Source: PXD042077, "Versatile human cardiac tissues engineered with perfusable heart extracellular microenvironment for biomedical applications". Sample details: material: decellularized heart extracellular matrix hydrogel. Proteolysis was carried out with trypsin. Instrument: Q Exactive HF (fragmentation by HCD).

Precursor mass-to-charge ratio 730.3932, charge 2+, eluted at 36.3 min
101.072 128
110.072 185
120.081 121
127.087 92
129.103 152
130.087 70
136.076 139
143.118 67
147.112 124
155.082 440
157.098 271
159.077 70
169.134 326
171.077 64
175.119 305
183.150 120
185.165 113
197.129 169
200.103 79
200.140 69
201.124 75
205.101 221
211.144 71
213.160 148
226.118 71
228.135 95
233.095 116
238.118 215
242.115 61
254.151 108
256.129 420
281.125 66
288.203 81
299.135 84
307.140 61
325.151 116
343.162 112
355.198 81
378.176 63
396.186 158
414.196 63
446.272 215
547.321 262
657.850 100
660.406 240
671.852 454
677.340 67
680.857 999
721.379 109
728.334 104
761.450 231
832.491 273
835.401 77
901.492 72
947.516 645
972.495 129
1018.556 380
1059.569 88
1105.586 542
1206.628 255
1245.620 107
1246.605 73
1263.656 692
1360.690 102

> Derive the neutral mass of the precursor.
1458.772 Da; that is (m/z − 1.00728) times 2.

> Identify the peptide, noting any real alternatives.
{"VPGTSAS(fo)ATLTGLTR": "highly likely, 90%"}

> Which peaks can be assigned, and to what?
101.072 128 unknown
110.072 185 unknown
120.081 121 unknown
127.087 92 int. PG-28
129.103 152 unknown
130.087 70 unknown
136.076 139 unknown
143.118 67 unknown
147.112 124 unknown
155.082 440 int. PG
157.098 271 unknown
159.077 70 int. GT
169.134 326 a2
171.077 64 unknown
175.119 305 y1
183.150 120 unknown
185.165 113 unknown
197.129 169 b2
200.103 79 unknown
200.140 69 unknown
201.124 75 unknown
205.101 221 unknown
211.144 71 unknown
213.160 148 unknown
226.118 71 unknown
228.135 95 unknown
233.095 116 unknown
238.118 215 int. PGT-18
242.115 61 unknown
254.151 108 b3
256.129 420 int. PGT
281.125 66 unknown
288.203 81 unknown
299.135 84 unknown
307.140 61 unknown
325.151 116 unknown
343.162 112 int. PGTS
355.198 81 b4
378.176 63 unknown
396.186 158 unknown
414.196 63 int. PGTSA
446.272 215 y4
547.321 262 y5
657.850 100 unknown
660.406 240 y6
671.852 454 y14-18^2+
677.340 67 unknown
680.857 999 y14^2+
721.379 109 parent-18^2+
728.334 104 unknown
761.450 231 y7
832.491 273 y8
835.401 77 unknown
901.492 72 unknown
947.516 645 y9
972.495 129 unknown
1018.556 380 y10
1059.569 88 unknown
1105.586 542 y11
1206.628 255 y12
1245.620 107 unknown
1246.605 73 unknown
1263.656 692 y13
1360.690 102 unknown

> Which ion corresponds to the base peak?
You are looking at y14^2+ at m/z 680.857, which corresponds to the last 14 residues (PGTSASATLTGLTR), charge 2+.

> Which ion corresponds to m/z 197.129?
The ion observed at m/z 197.129 is b2. It represents the first 2 residues (VP), charge 1+.

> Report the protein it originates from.
Fibronectin (FN1, A0A8D1VDG8), residues 2242 to 2256 (not unique: other genes encoding it, 11).

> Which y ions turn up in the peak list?
y1, y4, y5, y6, y7, y8, y9, y10, y11, y12, y13 and y14.